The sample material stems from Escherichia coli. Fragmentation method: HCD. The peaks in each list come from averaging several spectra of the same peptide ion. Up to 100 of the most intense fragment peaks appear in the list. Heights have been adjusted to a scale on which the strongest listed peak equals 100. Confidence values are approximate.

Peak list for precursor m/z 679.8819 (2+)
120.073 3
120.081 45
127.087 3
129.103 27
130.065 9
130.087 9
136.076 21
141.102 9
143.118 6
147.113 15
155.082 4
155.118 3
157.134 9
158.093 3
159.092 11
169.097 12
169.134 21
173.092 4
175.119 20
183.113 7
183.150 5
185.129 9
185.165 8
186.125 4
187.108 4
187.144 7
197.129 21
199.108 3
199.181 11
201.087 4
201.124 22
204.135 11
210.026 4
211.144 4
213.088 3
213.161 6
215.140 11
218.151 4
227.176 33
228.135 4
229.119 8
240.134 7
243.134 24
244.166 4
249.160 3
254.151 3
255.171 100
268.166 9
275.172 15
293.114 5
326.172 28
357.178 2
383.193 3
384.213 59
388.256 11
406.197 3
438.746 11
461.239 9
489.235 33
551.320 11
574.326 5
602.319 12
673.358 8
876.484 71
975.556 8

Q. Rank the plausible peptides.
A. [+27.9949]-LIEVPVEYIAGK
Assignment confidence: 99%

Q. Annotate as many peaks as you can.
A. y1-H2O (129.103), y1-NH3 (130.087), imm. Y (136.076), y1 (147.113), int IA-CO (157.134), int VP-CO (169.134), int IA (185.129), y2-H2O (186.125), y2-NH3 (187.108), int VP (197.129), int EV-CO (201.124), y2 (204.135), int IE-CO (215.140), a2 (227.176), int EV (229.119), int IE (243.134), b2 (255.171), y3 (275.172), int EY (293.114), int EVP (326.172), b3 (384.213), y4 (388.256), int EYI (406.197), y8^2+ (438.746), int PVEY (489.235), y5 (551.320), int PVEYI (602.319), int PVEYIA (673.358), y8 (876.484), y9 (975.556)

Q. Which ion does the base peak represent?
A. m/z 255.171, ion b2, the first 2 residues (LI), charge 1+.

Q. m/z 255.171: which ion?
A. m/z 255.171, ion b2, the first 2 residues (LI), charge 1+.

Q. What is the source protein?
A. DNA-directed RNA polymerase subunit beta (rpoB, P0A8V2), residues 284 to 295.